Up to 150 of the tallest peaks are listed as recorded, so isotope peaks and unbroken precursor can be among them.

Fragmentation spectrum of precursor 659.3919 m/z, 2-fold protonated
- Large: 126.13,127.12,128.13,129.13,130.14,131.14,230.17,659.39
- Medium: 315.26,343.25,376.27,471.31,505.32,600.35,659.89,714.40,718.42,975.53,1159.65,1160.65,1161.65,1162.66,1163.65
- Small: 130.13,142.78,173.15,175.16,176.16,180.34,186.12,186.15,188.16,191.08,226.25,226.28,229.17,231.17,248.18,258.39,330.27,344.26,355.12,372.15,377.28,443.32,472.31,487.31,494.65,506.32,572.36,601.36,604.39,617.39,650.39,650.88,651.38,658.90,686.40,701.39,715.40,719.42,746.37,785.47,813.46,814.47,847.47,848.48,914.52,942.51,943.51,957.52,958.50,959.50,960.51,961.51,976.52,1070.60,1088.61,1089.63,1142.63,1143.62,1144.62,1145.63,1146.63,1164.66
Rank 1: [TMT6plex]-LQENVEK[TMT6plex], probability 98%
Modified residues: a TMT 6/10/11-plex tag on the N-terminus and a TMT 6/10/11-plex tag on K7 | Calculated mass: 1316.7706 Da | Error: -1.0 ppm | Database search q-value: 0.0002
Interpreted peaks: 659.39 (p²⁺); 126.13 (tag reporter); 230.17 (tag ion); 127.12 (tag reporter); 128.13 (tag reporter); 130.14 (tag reporter); 129.13 (tag reporter); 131.14 (tag reporter); 659.89 (p²⁺ isotope); 343.25 (b1); 376.27 (y1); 315.26 (a1); 505.32 (y2); 471.31 (b2); 714.40 (b4); 600.35 (b3); 975.53 (y6); 718.42 (y4); 847.47 (y5); 813.46 (b5); 942.51 (b6); 650.88 (p-NH3²⁺); 572.36 (a3); 958.50 (y6-NH3); 130.13 (tag reporter); 604.39 (y3); 785.47 (a5); 715.40 (b4 isotope); 686.40 (a4); 231.17 (tag ion isotope); 959.50 (y6-NH3 isotope); 943.51 (b6 isotope); 814.47 (b5 isotope); 443.32 (a2); 650.39 (p-H2O²⁺); 601.36 (b3 isotope); 957.52 (y6-H2O); 914.52 (a6); 651.38 (p-NH3²⁺ isotope); 701.39 (y4-NH3); 472.31 (b2 isotope); 344.26 (b1 isotope); 719.42 (y4 isotope); 377.28 (y1 isotope); 506.32 (y2 isotope); 487.31 (y2-H2O); 372.15 (int(QEN))

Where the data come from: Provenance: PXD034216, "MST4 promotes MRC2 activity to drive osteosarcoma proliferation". Material from Homo sapiens was analysed. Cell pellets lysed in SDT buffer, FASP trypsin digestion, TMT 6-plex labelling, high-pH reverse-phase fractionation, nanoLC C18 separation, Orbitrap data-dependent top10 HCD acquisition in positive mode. Recorded for this sample: strain: SaOS-2; material: osteosarcoma cells; tmt mix: MST4 overexpression and empty vector control, three replicates each. Proteolysis was carried out with trypsin. Acquisition: HCD on Orbitrap Fusion.